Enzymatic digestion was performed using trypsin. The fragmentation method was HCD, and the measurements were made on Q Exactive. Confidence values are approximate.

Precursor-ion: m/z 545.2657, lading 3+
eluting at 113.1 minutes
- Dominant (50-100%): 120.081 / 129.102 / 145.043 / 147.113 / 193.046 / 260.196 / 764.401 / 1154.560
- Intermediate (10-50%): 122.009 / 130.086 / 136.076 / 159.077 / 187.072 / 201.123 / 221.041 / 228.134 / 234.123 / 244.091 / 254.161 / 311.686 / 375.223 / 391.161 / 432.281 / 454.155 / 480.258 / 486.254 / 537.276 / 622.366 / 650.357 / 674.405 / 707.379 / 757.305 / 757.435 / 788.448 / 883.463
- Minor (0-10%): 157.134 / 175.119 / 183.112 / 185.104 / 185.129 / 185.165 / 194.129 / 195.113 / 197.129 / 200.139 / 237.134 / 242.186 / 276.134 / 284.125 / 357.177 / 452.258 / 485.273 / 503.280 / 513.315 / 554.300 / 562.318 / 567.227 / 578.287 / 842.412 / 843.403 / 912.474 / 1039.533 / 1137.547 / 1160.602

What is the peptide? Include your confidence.
AC(mmts)PRPEGLNFQDLK
ID confidence: very high, 99%

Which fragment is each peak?
y1: 147.113
y2: 260.196
y3: 375.223
y4: 503.280
y5: 650.357
y6: 764.401
y10: 1160.602
y12++: 707.379
b2: 221.041
b7: 757.305
y1-H2O: 129.102
y1-NH3: 130.086
y2-H2O: 242.186
y4-H2O: 485.273
y4-NH3: 486.254
a2: 193.046
internal EG-CO: 159.077
internal EG: 187.072
internal LN-CO: 200.139
internal LN: 228.134
internal QD: 244.091
internal PR: 254.161
internal FQ: 276.134
internal PEG: 284.125
internal QDL: 357.177
internal FQD: 391.161
internal PRPE: 480.258
internal PRPEG: 537.276
imm(F): 120.081

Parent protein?
Replication protein A 32 kDa subunit (RPA2, P15927), residues 218 to 231.